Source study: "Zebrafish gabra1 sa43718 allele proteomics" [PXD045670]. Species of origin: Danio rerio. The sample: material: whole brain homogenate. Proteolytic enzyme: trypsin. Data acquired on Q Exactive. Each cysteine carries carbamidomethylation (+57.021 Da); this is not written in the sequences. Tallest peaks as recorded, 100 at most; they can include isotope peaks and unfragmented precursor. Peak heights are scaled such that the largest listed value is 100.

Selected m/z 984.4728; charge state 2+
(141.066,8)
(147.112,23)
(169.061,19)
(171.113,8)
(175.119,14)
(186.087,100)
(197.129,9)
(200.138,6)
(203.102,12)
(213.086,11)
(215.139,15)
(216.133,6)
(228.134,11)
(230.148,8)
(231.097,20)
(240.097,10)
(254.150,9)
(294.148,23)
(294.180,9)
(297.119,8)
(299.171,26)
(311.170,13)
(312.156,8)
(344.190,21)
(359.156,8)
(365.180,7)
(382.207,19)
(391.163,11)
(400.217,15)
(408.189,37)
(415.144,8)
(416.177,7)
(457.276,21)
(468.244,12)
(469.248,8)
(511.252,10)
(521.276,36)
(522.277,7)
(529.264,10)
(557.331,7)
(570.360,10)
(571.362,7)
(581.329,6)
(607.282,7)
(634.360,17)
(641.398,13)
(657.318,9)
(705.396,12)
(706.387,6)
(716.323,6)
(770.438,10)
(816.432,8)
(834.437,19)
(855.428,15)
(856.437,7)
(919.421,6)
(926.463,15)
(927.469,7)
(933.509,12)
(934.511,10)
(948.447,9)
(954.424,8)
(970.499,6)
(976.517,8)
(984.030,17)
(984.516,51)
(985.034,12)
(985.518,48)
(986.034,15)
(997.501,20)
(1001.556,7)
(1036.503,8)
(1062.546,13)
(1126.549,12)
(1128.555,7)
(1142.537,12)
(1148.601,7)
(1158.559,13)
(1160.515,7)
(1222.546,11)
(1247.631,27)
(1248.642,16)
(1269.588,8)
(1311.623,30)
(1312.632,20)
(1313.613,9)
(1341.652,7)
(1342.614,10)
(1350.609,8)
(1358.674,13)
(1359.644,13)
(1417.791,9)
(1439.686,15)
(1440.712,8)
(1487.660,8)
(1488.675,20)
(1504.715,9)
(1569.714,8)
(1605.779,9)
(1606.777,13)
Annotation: y1 +K = 147.112, y2 +M(+15.99) = 294.148, y3 +N = 408.189, y4 +L = 521.276, y5 +L = 634.360, y6 +A = 705.396, y7 +E = 834.437, y8 +Y = 997.501, y9 +E = 1126.549, y11 +GQ = 1311.623, y12 +Q = 1439.686, b2 +AN = 186.087, b3 +I = 299.171, b4 +T = 400.217, b5 +E = 529.264, b6 +Q = 657.318, y2-CH4SO = 230.148, y3-CH4SO = 344.190, y3-NH3 = 391.163, y4-CH4SO = 457.276, y5-CH4SO = 570.360, y6-CH4SO = 641.398, y7-CH4SO = 770.438, y7-H2O = 816.432, y8-CH4SO = 933.509, y9-CH4SO = 1062.546, y11-CH4SO = 1247.631, y14-CH4SO = 1605.779, b2-NH3 = 169.061, b4-H2O = 382.207, b5-H2O = 511.252, b9-NH3 = 954.424, int TEQ = 359.156, int TEQG = 416.177, y4 13C = 522.277, y5-CH4SO 13C = 571.362, y8-CH4SO 13C = 934.511, y11-CH4SO 13C = 1248.642, y11 13C = 1312.632, y14-CH4SO 13C = 1606.777
Candidate: ANITEQGQEYEALLNM(+15.99)K
Assignment confidence: high
PTMs: oxidation on M16; Mass error: +0.2 ppm; Bond coverage: 14 of 16; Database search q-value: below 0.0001; From protein: Keratin, type I cytoskeletal 18b (krt18b, Q6PHE4); Organism: Danio rerio; Observed mass: 1966.931 Da; Residues the ladder does not order: A1-N2, G7-Q8